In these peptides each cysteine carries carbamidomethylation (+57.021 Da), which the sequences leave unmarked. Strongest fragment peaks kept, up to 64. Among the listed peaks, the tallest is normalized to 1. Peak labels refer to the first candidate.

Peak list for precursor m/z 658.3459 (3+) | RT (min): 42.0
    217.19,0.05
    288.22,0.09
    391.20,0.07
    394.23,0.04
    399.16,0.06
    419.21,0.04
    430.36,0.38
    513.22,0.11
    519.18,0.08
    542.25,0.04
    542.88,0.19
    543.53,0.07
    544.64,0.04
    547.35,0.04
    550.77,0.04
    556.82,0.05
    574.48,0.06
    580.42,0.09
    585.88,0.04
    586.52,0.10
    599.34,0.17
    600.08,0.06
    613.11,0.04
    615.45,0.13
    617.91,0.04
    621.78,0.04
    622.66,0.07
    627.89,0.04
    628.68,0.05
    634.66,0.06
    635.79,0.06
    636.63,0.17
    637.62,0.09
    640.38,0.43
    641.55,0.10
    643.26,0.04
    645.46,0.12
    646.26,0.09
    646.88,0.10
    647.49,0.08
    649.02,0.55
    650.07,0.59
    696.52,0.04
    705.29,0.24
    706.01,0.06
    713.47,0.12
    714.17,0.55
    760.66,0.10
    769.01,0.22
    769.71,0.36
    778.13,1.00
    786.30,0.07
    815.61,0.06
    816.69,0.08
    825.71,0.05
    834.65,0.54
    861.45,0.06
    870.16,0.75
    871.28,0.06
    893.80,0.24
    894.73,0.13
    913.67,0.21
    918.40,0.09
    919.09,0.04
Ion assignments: 217.19 [b2-H2O] | 288.22 [b3-H2O] | 419.21 [b4] | 542.88 [y9^2] | 547.35 [b5] | 580.42 [y15^3] | 599.34 [y10^2] | 650.07 [y11^2] | 714.17 [y12^2] | 769.01 [y13-H2O^2] | 778.13 [y13^2] | 834.65 [y14^2] | 870.16 [y15^2] | 913.67 [y16^2]
Sequences that fit:
- FSALQQTLPAENTDNR[Label:13C(6)]R[Label:13C(6)] - 0.99
PTMs: a heavy SILAC label on R16 and a heavy SILAC label on R17; Elemental formula: C70[13C]12H133N27O29; Precursor error: -0.3 ppm; Cleavages seen: 8 of 16; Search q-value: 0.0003; From protein: Eukaryotic translation initiation factor 4 gamma 1 (Eif4g1, Q6NZJ6); Location: 1125-1141; Measured neutral mass: 1972.016 Da

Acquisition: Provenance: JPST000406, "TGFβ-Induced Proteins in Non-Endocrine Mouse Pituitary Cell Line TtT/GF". The origin of the sample is Mus musculus. Protease used: trypsin. Data acquired on LTQ Orbitrap. MS2 resolution: low (0.5 m/z tolerance).